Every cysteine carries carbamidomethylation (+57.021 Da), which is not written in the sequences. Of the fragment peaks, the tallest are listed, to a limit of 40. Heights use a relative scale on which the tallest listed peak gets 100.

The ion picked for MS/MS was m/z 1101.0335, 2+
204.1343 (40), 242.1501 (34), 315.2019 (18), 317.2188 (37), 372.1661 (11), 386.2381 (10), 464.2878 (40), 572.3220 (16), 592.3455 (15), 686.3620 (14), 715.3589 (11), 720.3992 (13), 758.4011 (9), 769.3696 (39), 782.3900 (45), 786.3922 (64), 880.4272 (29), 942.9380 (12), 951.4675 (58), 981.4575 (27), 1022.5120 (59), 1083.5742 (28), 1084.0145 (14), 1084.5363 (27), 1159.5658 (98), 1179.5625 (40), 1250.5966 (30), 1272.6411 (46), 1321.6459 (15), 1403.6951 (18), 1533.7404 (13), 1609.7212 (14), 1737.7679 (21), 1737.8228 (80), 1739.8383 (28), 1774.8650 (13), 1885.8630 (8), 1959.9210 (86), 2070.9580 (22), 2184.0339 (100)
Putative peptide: IQGQNQEMLHAACQQFLGK, 0.99
Mods: only the fixed ones; Chemical formula: C93H149N29O29S2; Matched intensity: 57%; Cleavages seen: 13 of 18; Neutral mass: 2200.052 Da
Labelled peaks: 204.1343 (y2), 242.1501 (b2), 317.2188 (y3), 464.2878 (y4), 592.3455 (y5), 720.3992 (y6), 880.4272 (y7), 942.9380 (b16^2), 951.4675 (y8), 1022.5120 (y9), 1159.5658 (y10), 1179.5625 (b10), 1250.5966 (b11), 1272.6411 (y11), 1321.6459 (b12), 1403.6951 (y12), 1609.7212 (b14), 1737.7679 (b15), 1774.8650 (y15), 1885.8630 (y16-17), 1959.9210 (y17), 2070.9580 (y18-17)

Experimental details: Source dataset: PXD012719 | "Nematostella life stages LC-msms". Sample origin: Nematostella vectensis. Enzymatic digestion was performed using trypsin. Data were collected on Q Exactive. Note that fragments of known charge are reported as if singly charged.